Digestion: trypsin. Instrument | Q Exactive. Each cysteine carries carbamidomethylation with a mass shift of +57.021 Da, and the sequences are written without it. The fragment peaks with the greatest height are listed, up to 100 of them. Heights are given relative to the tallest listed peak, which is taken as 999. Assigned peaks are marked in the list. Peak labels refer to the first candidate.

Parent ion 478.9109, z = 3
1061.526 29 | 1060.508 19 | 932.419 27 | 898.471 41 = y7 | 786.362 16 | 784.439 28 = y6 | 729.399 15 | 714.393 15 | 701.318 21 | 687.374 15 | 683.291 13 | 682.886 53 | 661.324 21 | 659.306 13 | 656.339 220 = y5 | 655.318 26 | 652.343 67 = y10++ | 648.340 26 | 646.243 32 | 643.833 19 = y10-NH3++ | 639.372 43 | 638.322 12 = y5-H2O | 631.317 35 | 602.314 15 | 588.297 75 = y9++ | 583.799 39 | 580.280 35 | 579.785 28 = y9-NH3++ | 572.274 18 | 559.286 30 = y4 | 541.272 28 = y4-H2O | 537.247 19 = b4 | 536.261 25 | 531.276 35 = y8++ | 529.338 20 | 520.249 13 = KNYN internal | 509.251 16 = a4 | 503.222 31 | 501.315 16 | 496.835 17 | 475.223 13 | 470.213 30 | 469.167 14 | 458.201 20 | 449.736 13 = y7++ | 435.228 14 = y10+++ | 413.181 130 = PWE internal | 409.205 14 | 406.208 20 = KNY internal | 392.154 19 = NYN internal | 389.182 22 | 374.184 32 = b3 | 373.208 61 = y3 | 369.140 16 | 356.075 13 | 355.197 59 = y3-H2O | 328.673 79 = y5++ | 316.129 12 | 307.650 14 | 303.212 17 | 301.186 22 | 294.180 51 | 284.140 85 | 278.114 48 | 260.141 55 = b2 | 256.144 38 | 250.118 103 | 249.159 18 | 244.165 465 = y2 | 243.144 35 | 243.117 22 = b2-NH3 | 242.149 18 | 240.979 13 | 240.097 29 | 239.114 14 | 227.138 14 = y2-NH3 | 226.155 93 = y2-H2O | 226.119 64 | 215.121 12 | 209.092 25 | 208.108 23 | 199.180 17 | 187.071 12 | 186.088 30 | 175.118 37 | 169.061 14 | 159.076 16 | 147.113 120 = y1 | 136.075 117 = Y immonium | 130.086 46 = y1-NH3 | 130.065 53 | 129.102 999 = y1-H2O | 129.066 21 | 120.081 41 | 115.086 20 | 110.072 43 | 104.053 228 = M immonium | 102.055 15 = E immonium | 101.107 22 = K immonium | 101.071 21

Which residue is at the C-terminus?
It is lysine (K).

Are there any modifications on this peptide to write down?
No, none to report.

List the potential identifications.
MKNYNKPWEPK (prob. 99%)